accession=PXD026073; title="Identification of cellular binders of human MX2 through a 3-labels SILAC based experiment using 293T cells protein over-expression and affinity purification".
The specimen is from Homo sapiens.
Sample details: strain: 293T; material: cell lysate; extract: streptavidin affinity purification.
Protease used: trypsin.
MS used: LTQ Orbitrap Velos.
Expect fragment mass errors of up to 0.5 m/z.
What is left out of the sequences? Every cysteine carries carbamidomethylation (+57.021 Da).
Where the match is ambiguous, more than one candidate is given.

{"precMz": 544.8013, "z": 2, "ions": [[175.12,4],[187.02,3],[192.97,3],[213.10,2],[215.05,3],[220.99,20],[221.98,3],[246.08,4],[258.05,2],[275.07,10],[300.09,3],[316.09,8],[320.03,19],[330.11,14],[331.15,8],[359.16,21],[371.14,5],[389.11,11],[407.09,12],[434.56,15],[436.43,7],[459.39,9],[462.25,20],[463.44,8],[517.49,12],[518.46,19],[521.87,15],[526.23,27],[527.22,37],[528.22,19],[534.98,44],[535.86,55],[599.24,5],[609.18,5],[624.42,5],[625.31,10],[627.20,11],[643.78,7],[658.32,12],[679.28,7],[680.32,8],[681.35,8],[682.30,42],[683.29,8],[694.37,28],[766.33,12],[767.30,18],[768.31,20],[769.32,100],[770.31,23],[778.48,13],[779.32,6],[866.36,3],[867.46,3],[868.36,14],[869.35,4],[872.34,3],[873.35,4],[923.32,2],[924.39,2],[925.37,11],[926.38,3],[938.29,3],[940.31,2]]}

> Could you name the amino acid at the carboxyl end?
K, lysine.

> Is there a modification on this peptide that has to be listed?
Yes. On the peptide: a SILAC label on K10.

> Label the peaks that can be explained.
y7 769.32, precursor-H2O++ 535.86, y6 682.30, y7 iso1 770.31, b2 220.99, y4 462.25, b3 320.03, y8 868.36, b4 407.09, b6 627.20, b4-H2O 389.11, y9 925.37, y5 625.31, y6 iso1 683.29, y4 iso1 463.44, b6-H2O 609.18, a6 599.24, y2-H2O 246.08, y8 iso1 869.35, b9 938.29, a2 192.97, y9 iso1 926.38

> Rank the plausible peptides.
YGVSGYPTLK(+4.03)
How sure: 99%
Lower-ranked matches: none